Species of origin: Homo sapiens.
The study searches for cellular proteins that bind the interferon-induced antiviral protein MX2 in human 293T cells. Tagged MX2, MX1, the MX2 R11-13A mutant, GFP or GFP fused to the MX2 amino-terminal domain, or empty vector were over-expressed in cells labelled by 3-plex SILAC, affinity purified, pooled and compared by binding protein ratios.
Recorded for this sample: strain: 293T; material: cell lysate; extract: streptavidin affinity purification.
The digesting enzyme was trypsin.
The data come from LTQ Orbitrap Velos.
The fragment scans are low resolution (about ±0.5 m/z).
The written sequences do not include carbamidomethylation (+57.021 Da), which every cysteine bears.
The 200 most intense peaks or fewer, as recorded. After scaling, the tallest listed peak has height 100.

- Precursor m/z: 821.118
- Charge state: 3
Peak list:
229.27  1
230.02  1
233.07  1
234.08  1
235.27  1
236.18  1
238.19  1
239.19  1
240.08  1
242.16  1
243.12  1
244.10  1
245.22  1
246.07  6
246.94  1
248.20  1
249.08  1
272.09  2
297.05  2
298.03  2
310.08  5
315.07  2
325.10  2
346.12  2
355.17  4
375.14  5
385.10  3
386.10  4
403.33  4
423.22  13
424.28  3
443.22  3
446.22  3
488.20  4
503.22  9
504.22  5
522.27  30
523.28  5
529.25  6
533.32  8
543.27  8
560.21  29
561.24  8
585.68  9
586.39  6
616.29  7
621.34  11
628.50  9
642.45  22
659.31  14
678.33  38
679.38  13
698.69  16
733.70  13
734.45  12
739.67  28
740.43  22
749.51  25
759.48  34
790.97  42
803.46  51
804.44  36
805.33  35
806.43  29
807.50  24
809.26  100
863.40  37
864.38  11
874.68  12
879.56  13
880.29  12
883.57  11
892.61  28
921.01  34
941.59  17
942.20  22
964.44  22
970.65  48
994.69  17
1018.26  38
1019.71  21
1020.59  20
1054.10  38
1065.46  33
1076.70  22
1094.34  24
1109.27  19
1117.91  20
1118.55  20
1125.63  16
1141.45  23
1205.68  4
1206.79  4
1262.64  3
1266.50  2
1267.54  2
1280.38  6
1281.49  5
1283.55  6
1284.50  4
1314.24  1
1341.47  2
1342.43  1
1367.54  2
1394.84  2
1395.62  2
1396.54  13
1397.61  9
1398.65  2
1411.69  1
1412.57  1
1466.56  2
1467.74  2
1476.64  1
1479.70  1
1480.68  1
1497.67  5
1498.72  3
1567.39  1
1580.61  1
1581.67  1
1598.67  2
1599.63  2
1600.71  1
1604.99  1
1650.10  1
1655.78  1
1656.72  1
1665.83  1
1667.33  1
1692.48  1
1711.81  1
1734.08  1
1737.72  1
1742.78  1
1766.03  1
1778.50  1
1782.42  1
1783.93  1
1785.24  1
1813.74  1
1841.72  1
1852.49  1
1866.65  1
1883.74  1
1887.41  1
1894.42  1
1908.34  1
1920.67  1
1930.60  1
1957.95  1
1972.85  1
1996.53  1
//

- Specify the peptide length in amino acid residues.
  22 residues in total.

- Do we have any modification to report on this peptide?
  Yes, it carries a heavy SILAC label on R22.

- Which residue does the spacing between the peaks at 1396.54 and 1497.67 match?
  The gap is 101.13, which matches threonine (T), residue mass 101.05.

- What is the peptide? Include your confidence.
  LLQYSDALEHLLTTGQGVVLER[Label:13C(6)] - secure

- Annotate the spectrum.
  310.08,y2
355.17,b3
423.22,y3
424.28,y3 isotope
522.27,y4
523.28,y4 isotope
533.32,y10^2
585.68,b10^2
621.34,y5
642.45,b11^2
678.33,y6
679.38,y6 isotope
698.69,b12^2
749.51,b13^2
790.97,b14-H2O^2
806.43,y7
863.40,y8
864.38,y8 isotope
883.57,b16-H2O^2
892.61,b16^2
921.01,b17^2
964.44,y9
970.65,b18^2
1019.71,b19^2
1054.10,y19^2
1065.46,y10
1076.70,b20^2
1118.55,y20^2
1141.45,b21^2
1266.50,b11-NH3
1267.54,b11-NH3 isotope
1283.55,b11
1284.50,b11 isotope
1396.54,b12
1397.61,b12 isotope
1497.67,b13
1498.72,b13 isotope
1598.67,b14
1599.63,b14 isotope

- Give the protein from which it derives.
  NADH dehydrogenase [ubiquinone] 1 alpha subcomplex subunit 10, mitochondrial (NDUFA10, O95299), residues 140 to 161.

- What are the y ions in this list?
  y2, y3, y4, y5, y6, y7, y8, y9, y10, y19 and y20.

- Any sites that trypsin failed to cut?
  There are none.

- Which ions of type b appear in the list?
  b3, b10, b11, b12, b13, b14, b16, b17, b18, b19, b20 and b21.